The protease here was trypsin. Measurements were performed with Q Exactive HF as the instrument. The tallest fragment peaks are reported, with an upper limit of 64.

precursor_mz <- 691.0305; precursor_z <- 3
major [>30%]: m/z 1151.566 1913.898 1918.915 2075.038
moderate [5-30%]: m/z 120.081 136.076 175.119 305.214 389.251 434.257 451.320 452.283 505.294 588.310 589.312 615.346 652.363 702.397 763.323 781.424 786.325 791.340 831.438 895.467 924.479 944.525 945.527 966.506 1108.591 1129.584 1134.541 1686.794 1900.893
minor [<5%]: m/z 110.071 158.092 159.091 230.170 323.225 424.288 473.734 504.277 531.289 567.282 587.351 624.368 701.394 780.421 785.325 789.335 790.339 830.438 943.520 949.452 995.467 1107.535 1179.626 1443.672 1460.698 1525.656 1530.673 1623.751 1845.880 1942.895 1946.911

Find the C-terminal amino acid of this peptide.
Arginine (R)

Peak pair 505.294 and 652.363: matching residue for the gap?
Between the peaks lies a gap of 147.069, matching phenylalanine (F), for which the residue mass is 147.068.

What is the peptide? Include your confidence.
(tmtpro)-EAFQNAYLELGGLGER, confident

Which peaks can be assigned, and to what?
{"b3": 652.363, "b2": 505.294, "immonium F": 120.081, "y1": 175.119, "immonium Y": 136.076, "y11++": 589.312, "y6": 588.310, "b1": 434.257, "tag ion": 305.214, "y7": 701.394, "b4": 780.421, "y5": 531.289, "y8": 830.438, "y1-NH3": 158.092, "a3": 624.368, "y9": 943.520}

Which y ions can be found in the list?
y1, y5, y6, y7, y8, y9 and y11.

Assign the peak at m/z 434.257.
The peak at m/z 434.257 comes from b1, that is, the first residue (E), charge 1+.

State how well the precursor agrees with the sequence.
Theoretical m/z = 691.0308, thus error = -0.5 ppm.

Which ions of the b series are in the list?
b1, b2, b3 and b4.